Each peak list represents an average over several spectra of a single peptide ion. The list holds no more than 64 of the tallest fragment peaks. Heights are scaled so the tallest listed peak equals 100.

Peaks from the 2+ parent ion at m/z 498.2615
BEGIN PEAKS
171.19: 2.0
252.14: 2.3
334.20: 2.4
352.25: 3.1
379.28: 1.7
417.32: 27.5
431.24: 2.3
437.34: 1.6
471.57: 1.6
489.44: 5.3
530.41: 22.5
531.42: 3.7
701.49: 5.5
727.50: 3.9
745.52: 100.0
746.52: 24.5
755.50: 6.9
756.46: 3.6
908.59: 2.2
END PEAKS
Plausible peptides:
#1 SYTNLLER [99%]
Mods: none
Chemical formula: C43H70N12O15
Calculated mass: 994.5084 Da
Share of listed intensity explained: 88%
Order not shown by the fragments: L6-R8
Ion assignments: 417.32 y3, 530.41 y4, 745.52 y6, 908.59 y7, 352.25 b3, 727.50 y6-18, 334.20 b3-18, 489.44 precursor-18^2, 531.42 y4 13C, 746.52 y6 13C

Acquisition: Biological source: Zea mays. Fragmentation technique: HCD. Fragments were measured at unit resolution, so match them within 0.5 m/z.